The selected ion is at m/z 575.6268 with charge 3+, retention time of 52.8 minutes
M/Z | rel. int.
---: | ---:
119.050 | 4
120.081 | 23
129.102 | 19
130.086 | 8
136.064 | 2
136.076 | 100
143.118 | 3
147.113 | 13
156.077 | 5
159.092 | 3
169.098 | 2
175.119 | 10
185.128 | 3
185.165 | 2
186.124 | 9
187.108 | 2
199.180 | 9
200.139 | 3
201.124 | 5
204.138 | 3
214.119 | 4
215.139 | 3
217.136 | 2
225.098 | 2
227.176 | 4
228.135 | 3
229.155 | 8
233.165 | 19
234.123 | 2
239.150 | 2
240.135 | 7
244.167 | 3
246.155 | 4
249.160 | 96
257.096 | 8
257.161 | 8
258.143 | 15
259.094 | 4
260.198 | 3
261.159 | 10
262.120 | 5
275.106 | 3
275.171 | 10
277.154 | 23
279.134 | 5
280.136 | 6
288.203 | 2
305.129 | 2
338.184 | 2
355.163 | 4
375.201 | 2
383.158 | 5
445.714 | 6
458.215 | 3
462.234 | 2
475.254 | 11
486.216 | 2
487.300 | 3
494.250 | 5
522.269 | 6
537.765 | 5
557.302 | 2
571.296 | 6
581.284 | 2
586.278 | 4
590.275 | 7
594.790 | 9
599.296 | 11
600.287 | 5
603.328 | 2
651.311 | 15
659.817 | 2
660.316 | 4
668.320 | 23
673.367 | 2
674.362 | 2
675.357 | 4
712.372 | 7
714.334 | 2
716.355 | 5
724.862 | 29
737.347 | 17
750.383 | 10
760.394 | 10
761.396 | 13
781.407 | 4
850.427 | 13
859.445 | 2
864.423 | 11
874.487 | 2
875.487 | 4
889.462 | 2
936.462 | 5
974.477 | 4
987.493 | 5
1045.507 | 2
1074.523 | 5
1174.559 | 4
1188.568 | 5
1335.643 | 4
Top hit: YIIFNSHLFDAEQK
Chance of being right: 0.99
Calculated mass: 1723.8570 Da
Precursor error: +0.9 ppm
Matched intensity: 65%
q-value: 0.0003
From protein: Mitochondrial ribosomal protein L37 (PSYICH_LOCUS8006, A0A9P0CVY5)
Organism: Psylliodes chrysocephalus
Order not shown by the fragments: A11-E12
Fragment annotation:
147.11	y1 +K
275.17	y2 +Q
475.25	y4 +AE
590.28	y5 +D
737.35	y6 +F
850.43	y7 +L
987.49	y8 +H
494.25	y8++
1074.52	y9 +S
537.77	y9++
1188.57	y10 +N
594.79	y10++
1335.64	y11 +F
668.32	y11++
724.86	y12++ +I
781.41	y13++ +I
277.15	b2 +YI
129.10	y1-H2O
130.09	y1-NH3
257.16	y2-H2O
258.14	y2-NH3
586.28	y10-NH3++
659.82	y11-NH3++
716.36	y12-NH3++
249.16	a2
199.18	int. II-CO
225.10	int. SH
227.18	int. II
233.17	int. IF-CO
234.12	int. FN-CO
261.16	int. IF
262.12	int. FN
338.18	int. SHL
375.20	int. IFN
462.23	int. IFNS
120.08	Imm-F
136.08	Imm-Y

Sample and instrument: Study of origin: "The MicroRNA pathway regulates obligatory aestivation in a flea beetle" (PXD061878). Species: Psylliodes chrysocephalus. Conditions of this sample: material: whole body, adult females (pool of 4). The peptides result from digestion with trypsin. How were the spectra acquired? On Q Exactive, using HCD.